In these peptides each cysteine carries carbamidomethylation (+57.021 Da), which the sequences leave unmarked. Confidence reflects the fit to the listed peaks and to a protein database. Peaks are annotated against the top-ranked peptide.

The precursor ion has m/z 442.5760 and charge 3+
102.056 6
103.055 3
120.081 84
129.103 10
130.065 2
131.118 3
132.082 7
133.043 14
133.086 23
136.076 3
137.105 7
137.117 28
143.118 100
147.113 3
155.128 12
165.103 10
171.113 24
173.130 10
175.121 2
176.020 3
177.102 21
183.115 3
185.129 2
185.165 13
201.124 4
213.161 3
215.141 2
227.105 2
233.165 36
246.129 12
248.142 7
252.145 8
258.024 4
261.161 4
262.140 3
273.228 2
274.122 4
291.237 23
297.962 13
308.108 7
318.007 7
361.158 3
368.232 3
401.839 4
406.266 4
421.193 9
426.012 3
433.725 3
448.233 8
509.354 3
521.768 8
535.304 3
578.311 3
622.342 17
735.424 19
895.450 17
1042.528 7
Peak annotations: 155.128 y(1), 291.237 y(2), 406.266 y(3), 535.304 y(4), 622.342 y(5), 735.424 y(6), 895.450 y(7), 448.233 y(7)++, 1042.528 y(8), 521.768 y(8)++, 578.311 y(9)++, 171.113 b(2), 137.117 y(1)-H2O, 273.228 y(2)-H2O, 143.118 a(2), 173.130 internal LS-CO, 183.115 internal LS-H2O, 185.165 internal VL-CO, 201.124 internal LS, 213.161 internal VL, 233.165 internal LF-CO, 246.129 internal CL-CO, 252.145 internal DK[+8.0142], 261.161 internal LF, 274.122 internal CL, 308.108 internal FC, 361.158 internal CLS, 421.193 internal LFC, 102.056 Imm-E, 120.081 Imm-F, 133.043 Imm-C(cam)
Suggested sequence: AVLFCLSEDK[+8.0142]K[+8.0142]
P(correct): 99%
Modified residues: a heavy SILAC label on K10 and a heavy SILAC label on K11
Elemental formula: C46[13C]12H96N10[15N]4O18S
Calculated mass: 1324.7032 Da
Error: +2.3 ppm
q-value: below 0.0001
Neutral mass: 1324.706 Da
Stretches of unproven order: A1-V2

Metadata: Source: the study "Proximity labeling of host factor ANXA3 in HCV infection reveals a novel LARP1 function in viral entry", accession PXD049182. Sample conditions: organism: Homo sapiens; hepatitis C virus; strain: Huh7.5; material: cell lysate streptavidin pull-down; extract: biotinylated proteins, streptavidin enrichment, in-gel trypsin digest. Peptides were generated by digestion with trypsin. The instrument was Q Exactive, and the fragmentation method was HCD.